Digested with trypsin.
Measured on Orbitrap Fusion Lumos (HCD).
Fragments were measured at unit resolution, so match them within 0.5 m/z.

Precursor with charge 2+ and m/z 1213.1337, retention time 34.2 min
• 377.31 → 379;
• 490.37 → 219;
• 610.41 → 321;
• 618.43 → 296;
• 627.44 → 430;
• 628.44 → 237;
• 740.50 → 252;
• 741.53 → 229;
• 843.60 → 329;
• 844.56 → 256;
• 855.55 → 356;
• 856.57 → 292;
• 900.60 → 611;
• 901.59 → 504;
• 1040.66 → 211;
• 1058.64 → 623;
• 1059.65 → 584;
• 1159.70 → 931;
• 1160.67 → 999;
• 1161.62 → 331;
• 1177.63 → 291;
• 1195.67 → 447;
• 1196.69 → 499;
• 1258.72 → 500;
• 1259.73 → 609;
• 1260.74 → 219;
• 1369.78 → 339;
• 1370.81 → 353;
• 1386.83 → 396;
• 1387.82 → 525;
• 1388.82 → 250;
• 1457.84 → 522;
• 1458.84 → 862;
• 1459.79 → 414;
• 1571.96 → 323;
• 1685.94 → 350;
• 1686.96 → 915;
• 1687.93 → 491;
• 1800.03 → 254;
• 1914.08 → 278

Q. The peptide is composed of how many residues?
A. Its length is 24 residues.

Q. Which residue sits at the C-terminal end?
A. It is lysine (K).

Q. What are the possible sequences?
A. {"IAAEQNIDLAQVTGTGPQGAITEK": "99%"}

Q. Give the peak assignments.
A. 377.31 = y3, 490.37 = y4, 610.41 = b6-NH3, 618.43 = y6, 627.44 = b6, 740.50 = b7, 843.60 = y8, 855.55 = b8, 900.60 = y9, 1040.66 = y11-H2O, 1058.64 = y11, 1159.70 = y12, 1258.72 = y13, 1386.83 = y14, 1457.84 = y15, 1685.94 = y17

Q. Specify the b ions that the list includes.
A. b6, b7 and b8.

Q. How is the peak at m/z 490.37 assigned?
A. Peak at m/z 490.37, assigned y4: the last 4 residues (ITEK), charge 1+.